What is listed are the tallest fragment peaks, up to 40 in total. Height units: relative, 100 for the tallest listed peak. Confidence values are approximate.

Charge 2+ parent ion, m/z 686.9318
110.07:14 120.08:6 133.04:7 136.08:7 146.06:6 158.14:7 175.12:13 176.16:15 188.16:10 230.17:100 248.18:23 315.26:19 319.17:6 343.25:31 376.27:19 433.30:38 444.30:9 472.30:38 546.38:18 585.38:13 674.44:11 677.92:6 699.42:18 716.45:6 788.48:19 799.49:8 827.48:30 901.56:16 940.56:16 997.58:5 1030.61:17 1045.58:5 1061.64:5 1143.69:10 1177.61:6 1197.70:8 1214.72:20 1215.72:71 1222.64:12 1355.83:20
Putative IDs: {"[+229.1629]-LELNQIGK[+229.1629]": 0.99}
PTMs: a TMT 6/10/11-plex tag on the N-terminus and a TMT 6/10/11-plex tag on K8
Calculated monoisotopic mass: 1371.8491 Da
Bonds covered: 7 of 7
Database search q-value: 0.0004
Organism: Nematostella vectensis
Neutral mass: 1371.849 Da
Residues the ladder does not order: none
Fragment matches: 230.17: intact tag; 315.26: a1; 343.25: b1; 376.27: y1; 433.30: y2; 444.30: a2; 472.30: b2; 546.38: y3; 585.38: b3; 674.44: y4; 677.92: precursor-18^2+; 699.42: b4; 788.48: y5; 799.49: a5; 827.48: b5; 901.56: y6; 940.56: b6; 997.58: b7; 1030.61: y7

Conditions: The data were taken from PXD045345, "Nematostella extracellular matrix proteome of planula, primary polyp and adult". Taxon: Nematostella vectensis. Conditions of this sample: material: decellularized mesoglea (extracellular matrix). Proteins were digested with trypsin. Run on Q Exactive.